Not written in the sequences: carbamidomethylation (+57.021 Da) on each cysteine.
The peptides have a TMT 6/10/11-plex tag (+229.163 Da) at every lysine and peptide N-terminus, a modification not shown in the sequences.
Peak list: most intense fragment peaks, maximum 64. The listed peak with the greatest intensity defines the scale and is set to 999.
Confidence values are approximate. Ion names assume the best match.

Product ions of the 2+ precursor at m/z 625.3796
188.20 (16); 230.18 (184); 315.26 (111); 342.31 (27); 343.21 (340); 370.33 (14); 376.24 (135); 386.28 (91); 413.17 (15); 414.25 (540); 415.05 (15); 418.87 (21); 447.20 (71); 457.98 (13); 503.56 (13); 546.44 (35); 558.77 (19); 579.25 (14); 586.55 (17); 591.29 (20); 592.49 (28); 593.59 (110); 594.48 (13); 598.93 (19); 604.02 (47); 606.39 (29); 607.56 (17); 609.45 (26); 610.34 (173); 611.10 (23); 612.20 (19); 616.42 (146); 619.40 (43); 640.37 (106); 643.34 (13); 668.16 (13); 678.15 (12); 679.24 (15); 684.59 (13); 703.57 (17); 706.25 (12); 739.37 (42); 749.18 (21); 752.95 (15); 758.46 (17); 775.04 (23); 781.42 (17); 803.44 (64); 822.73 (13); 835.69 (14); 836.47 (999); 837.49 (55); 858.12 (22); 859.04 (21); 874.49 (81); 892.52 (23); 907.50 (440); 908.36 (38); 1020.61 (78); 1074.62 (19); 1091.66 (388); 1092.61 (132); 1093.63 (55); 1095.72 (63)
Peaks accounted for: 315.26: a1; 343.21: b1; 376.24: y1; 386.28: a2; 414.25: b2; 415.05: b2 iso1; 418.87: y5²⁺; 610.34: y3; 616.42: p-H2O²⁺; 640.37: b4; 739.37: y4; 836.47: y5; 837.49: y5 iso1; 874.49: b6; 907.50: y6; 908.36: y6 iso1
Hits: {"LAPEFSK": "fairly high, 90%"}
Mods: only the fixed ones
Formula: C53[13C]8H98N10[15N]2O15
Monoisotopic mass: 1248.7484 Da
Mass error: -3.0 ppm
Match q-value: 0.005
Measured neutral mass: 1248.745 Da

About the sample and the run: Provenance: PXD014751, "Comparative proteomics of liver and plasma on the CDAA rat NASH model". The sample was taken from Rattus norvegicus. The sample: strain: Han Wistar (RjHan:WI); time: 12 weeks on diet; diet: CDAA and CSAA animals mixed in one TMT plex. The protein sample was treated with trypsin for digestion. MS/MS on Orbitrap Fusion Lumos, fragmentation by CID. Fragment tolerance: 0.5 m/z.